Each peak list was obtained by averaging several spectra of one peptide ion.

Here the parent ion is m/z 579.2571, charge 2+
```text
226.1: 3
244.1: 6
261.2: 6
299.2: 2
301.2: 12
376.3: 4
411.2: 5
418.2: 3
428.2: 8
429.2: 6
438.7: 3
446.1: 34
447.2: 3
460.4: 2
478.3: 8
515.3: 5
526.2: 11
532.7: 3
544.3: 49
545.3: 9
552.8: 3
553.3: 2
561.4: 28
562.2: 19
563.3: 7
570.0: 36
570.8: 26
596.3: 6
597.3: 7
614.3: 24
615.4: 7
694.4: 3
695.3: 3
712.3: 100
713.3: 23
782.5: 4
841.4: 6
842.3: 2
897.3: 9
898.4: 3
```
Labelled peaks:
m/z 261.2: y2 +NK
m/z 376.3: y3 +D
m/z 544.3: y5 +PA
m/z 712.3: y7 +PA
m/z 841.4: y8 +E
m/z 478.3: y9^2 +N
m/z 446.1: b4
m/z 614.3: b6 +PA
m/z 782.5: b8 +PA
m/z 897.3: b9 +D
m/z 244.1: y2-17
m/z 428.2: b4-18
m/z 596.3: b6-18
m/z 418.2: a4
m/z 515.3: a5
m/z 526.2: b5-17 or y5-18
m/z 570.0: p-18^2
m/z 545.3: y5 isotope
m/z 713.3: y7 isotope
m/z 842.3: y8 isotope
m/z 898.4: b9 isotope
ID: DSNEPAPADNK
Conf.: 99%
Modifications: none; Molecular formula: C46H72N14O21; Monoisotopic mass: 1156.4996 Da; Bond coverage: 6 of 10; Organism: Schizosaccharomyces pombe; Residues the ladder does not order: D1-S2, P5-A6, P7-A8, N10-K11

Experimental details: The origin of the sample is Schizosaccharomyces pombe. Ion dissociation was performed by CID. Fragment masses are of low resolution, good to about 0.5 m/z.